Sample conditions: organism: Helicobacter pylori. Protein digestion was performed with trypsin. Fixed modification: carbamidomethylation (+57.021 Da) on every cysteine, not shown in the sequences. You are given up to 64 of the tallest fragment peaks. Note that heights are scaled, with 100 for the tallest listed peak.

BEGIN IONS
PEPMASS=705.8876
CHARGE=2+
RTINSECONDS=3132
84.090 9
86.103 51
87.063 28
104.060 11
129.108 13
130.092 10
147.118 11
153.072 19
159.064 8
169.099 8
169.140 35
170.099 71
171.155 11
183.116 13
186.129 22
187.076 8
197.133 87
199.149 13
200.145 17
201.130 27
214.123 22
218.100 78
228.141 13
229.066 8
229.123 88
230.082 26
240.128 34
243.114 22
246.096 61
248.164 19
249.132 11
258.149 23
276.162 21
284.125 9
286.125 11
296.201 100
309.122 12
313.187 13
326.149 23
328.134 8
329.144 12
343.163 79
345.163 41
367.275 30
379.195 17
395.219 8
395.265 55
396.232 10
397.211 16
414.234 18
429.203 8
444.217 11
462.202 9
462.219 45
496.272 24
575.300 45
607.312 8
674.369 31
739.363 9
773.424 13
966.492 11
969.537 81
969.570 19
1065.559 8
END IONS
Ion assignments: 296.20 int(VPV), 229.12 b2, 343.16 b3, 395.27 int(VPVV), 462.22 y4, 575.30 y5, 674.37 y6, 201.13 a2, 258.15 y2-H2O, 276.16 y2, 969.57 y9, 773.42 y7, 329.14 int(DNV), 147.12 y1, 444.22 y4-H2O, 429.20 int(IGEE)
Sequence: IDNVPVVVIGEEK
ID confidence: 0.99
Runners-up: none close
Modified residues: none
Elemental formula: C63H107N15O21
Theoretical neutral mass: 1409.7766 Da
Precursor mass error: -11.3 ppm
Share of listed intensity explained: 35%
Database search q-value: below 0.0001
Residues the ladder does not order: I1-D2, P5-V6, G10-E11